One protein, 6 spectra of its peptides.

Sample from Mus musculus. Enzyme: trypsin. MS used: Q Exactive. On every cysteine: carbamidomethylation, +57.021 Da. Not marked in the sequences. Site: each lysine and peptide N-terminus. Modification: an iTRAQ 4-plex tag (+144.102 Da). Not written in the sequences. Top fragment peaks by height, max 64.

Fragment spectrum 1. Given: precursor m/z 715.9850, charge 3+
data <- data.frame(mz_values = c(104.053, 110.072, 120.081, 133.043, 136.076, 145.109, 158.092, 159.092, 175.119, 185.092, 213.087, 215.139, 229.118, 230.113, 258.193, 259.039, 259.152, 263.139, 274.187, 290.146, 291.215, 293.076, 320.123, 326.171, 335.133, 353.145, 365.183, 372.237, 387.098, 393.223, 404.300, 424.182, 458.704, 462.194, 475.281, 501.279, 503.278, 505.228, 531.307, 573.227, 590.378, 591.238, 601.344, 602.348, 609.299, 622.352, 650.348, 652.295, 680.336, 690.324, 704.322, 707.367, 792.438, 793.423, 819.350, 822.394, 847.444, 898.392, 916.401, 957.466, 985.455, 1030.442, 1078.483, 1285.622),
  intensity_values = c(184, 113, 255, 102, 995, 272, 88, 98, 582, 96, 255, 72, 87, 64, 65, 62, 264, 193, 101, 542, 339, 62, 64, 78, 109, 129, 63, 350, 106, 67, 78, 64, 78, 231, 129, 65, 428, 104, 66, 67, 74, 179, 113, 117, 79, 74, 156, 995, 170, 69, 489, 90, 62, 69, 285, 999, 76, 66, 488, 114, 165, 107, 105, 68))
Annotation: {"175.119": "y1 +R", "290.146": "y2 +D", "462.194": "y4 +GD", "591.238": "y5 +E", "704.322": "y6 +L", "819.350": "y7 +D", "916.401": "y8 +P", "458.704": "y8++", "1030.442": "y9 +N", "259.152": "b1 +N", "372.237": "b2 +L", "503.278": "b3 +M", "650.348": "b4 +F", "707.367": "b5 +G", "822.394": "b6 +D", "985.455": "b7 +Y", "158.092": "y1-NH3", "573.227": "y5-H2O", "898.392": "y8-H2O", "475.281": "a3", "622.352": "a4", "957.466": "a7", "185.092": "internal PD-CO", "213.087": "internal PD", "229.118": "internal DL", "320.123": "internal FGD", "326.171": "internal PDL", "104.053": "immonium M", "120.081": "immonium F", "136.076": "immonium Y", "145.109": "tag ion"}
Interpretation: NLMFGDYMNPDLEGDDR, firm

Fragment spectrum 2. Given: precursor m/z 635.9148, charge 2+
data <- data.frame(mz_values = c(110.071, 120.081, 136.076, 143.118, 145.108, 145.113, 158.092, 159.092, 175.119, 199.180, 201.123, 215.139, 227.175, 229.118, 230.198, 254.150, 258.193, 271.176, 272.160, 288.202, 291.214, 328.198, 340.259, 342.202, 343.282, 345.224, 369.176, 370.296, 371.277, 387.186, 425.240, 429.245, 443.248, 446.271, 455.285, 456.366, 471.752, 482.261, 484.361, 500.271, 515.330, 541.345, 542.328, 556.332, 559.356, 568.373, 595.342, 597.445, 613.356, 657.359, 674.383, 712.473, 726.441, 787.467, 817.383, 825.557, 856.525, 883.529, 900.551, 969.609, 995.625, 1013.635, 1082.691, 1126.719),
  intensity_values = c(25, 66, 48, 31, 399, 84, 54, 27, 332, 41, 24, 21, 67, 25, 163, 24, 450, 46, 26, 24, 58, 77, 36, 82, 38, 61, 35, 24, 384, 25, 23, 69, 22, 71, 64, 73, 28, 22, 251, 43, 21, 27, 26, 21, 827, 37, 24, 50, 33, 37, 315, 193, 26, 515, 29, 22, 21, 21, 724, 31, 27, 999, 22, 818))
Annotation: {"175.119": "y1 +R", "288.202": "y2 +I", "345.224": "y3 +G", "446.271": "y4 +T", "559.356": "y5 +L", "674.383": "y6 +D", "787.467": "y7 +L", "900.551": "y8 +L", "1013.635": "y9 +I", "258.193": "b1 +I", "371.277": "b2 +I", "484.361": "b3 +L", "597.445": "b4 +L", "712.473": "b5 +D", "825.557": "b6 +L", "158.092": "y1-NH3", "271.176": "y2-NH3", "328.198": "y3-NH3", "429.245": "y4-NH3", "541.345": "y5-H2O", "542.328": "y5-NH3", "657.359": "y6-NH3", "883.529": "y8-NH3", "995.625": "y9-H2O", "230.198": "a1", "343.282": "a2", "456.366": "a3", "199.180": "internal IL-CO", "201.123": "internal LD-CO", "215.139": "internal LT", "227.175": "internal IL", "229.118": "internal LD", "254.150": "internal LTG-H2O", "272.160": "internal LTG", "340.259": "internal ILL", "342.202": "internal LLD", "387.186": "internal DLTG", "443.248": "internal LDLT", "455.285": "internal ILLD", "145.108": "tag ion"}
Interpretation: IILLDLTGIR, firm

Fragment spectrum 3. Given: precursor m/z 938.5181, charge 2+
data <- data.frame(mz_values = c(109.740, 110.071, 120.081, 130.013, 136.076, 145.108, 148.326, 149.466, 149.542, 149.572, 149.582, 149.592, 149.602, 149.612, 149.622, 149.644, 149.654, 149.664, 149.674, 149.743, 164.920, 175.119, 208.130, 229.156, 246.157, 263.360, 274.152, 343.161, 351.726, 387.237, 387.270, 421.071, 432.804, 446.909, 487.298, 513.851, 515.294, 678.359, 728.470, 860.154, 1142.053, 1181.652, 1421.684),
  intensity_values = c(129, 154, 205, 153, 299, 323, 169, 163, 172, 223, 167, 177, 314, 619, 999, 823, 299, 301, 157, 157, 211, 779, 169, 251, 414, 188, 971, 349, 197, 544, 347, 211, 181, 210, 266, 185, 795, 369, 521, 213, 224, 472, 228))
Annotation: {"175.119": "y1 +R", "387.270": "y3 +LV", "728.470": "y6 +IVE", "274.152": "b1 +E", "387.237": "b2 +L", "515.294": "b3 +Q", "678.359": "b4 +Y", "1181.652": "y10-NH3", "246.157": "a1", "487.298": "a3", "343.161": "internal LND", "136.076": "immonium Y", "145.108": "tag ion"}
Interpretation: ELQYQLNDIVELVR, firm

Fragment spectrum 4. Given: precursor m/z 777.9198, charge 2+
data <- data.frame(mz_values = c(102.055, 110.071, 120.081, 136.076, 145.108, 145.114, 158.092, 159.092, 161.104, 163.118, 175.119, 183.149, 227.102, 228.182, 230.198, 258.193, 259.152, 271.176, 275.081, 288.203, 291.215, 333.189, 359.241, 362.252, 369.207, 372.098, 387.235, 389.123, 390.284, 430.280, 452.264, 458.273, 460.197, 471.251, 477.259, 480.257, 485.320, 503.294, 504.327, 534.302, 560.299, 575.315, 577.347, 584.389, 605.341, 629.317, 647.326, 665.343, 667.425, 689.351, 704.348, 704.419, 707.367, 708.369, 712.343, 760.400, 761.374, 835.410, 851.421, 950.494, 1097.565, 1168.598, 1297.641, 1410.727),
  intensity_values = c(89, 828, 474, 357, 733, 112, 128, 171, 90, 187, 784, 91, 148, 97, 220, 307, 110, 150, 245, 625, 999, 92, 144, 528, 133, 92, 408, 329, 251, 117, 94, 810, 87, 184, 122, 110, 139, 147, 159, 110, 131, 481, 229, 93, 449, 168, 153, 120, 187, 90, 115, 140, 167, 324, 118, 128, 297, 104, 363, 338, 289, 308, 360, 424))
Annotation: {"175.119": "y1 +R", "288.203": "y2 +L", "575.315": "y5 +GTE", "851.421": "y7 +FE", "950.494": "y8 +V", "1097.565": "y9 +F", "1168.598": "y10 +A", "1297.641": "y11 +E", "258.193": "b1 +L", "387.235": "b2 +E", "458.273": "b3 +A", "605.341": "b4 +F", "158.092": "y1-NH3", "271.176": "y2-NH3", "230.198": "a1", "359.241": "a2", "430.280": "a3", "577.347": "a4", "102.055": "immonium E", "120.081": "immonium F", "145.108": "tag ion"}
Interpretation: LEAFVFEGTELR, firm

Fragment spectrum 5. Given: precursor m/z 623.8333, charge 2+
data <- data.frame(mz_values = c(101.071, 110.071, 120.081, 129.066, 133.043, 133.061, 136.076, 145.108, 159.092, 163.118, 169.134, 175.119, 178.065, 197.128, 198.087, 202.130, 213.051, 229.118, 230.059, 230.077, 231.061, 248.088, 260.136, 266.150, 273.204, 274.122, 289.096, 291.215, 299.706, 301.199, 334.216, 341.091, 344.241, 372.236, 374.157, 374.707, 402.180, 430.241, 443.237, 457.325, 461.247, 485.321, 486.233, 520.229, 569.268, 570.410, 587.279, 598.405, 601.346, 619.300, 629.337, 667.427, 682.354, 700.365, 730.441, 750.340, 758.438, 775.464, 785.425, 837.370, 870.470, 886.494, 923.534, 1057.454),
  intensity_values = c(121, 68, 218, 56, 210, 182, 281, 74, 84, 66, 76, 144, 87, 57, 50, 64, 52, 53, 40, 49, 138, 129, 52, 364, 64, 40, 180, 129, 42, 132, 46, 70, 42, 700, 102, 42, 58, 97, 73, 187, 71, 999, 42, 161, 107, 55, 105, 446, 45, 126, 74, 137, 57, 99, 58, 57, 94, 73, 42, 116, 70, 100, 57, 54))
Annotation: {"133.061": "y1 +N", "248.088": "y2 +D", "202.130": "b1 +G", "301.199": "b2 +V", "372.236": "b3 +A", "485.321": "b4 +L", "598.405": "b5 +L", "758.438": "b6 +C", "886.494": "b7 +Q", "230.077": "y2-H2O", "231.061": "y2-NH3", "273.204": "a2", "344.241": "a3", "457.325": "a4", "570.410": "a5", "730.441": "a6", "402.180": "internal LCQ", "101.071": "immonium Q", "133.043": "immonium C(cam)", "145.108": "tag ion"}
Interpretation: GVALLCQLDN, firm

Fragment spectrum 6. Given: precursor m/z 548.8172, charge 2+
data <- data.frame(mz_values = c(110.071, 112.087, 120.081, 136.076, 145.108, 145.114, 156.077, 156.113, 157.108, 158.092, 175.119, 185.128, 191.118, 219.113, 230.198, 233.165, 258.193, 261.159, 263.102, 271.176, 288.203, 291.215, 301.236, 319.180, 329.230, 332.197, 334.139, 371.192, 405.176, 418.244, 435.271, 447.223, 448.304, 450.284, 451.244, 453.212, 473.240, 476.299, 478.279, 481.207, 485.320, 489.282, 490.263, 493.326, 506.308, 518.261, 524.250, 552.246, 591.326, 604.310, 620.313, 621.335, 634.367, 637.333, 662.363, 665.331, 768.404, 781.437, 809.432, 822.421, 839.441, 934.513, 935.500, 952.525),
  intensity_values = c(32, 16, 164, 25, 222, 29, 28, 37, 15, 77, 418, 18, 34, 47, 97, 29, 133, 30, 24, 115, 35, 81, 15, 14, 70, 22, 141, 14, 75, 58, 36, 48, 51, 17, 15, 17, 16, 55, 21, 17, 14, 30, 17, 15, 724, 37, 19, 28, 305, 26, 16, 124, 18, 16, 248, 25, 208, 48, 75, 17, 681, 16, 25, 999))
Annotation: {"175.119": "y1 +R", "288.203": "y2 +L", "435.271": "y3 +F", "506.308": "y4 +A", "621.335": "y5 +D", "768.404": "y6 +F", "839.441": "y7 +A", "258.193": "b1 +L", "329.230": "b2 +A", "476.299": "b3 +F", "591.326": "b4 +D", "662.363": "b5 +A", "809.432": "b6 +F", "157.108": "y1-H2O", "158.092": "y1-NH3", "271.176": "y2-NH3", "418.244": "y3-NH3", "489.282": "y4-NH3", "604.310": "y5-NH3", "822.421": "y7-NH3", "230.198": "a1", "301.236": "a2", "448.304": "a3", "634.367": "a5", "781.437": "a6", "191.118": "internal AF-CO", "219.113": "internal AF", "233.165": "internal FL-CO", "261.159": "internal FL", "263.102": "internal FD", "332.197": "internal AFL", "334.139": "internal AFD", "405.176": "internal AFDA", "447.223": "internal DAFL", "481.207": "internal FDAF", "112.087": "immonium R-NH3", "120.081": "immonium F", "145.108": "tag ion"}
Interpretation: LAFDAFLR, firm

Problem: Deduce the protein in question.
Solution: Dynein axonemal heavy chain 12 (Dnah12, Q3V0Q1).